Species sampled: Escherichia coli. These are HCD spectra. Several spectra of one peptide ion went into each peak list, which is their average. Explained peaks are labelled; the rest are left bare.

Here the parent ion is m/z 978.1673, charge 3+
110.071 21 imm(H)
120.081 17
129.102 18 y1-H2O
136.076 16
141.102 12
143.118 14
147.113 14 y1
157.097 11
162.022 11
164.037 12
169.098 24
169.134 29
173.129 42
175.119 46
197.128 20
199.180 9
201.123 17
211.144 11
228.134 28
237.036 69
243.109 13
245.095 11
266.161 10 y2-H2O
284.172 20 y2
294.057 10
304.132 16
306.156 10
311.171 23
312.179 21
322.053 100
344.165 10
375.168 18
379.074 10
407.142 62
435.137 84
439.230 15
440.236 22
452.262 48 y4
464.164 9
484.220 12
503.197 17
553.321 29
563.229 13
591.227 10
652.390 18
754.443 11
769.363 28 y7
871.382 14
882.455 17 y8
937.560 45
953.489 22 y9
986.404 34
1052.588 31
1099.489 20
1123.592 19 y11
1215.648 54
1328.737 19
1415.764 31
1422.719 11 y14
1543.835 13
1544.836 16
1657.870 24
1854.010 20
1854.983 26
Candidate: ASLPAEWSN[Deamidated]IDILVNNAGLALGMEPAHK
Confidence: 75%
Next best: ASLPAEWSNIDILVN[Deamidated]NAGLALGMEPAHK (prob. 5%); ASLPAEWSNIDILVNN[Deamidated]AGLALGMEPAHK (prob. 5%)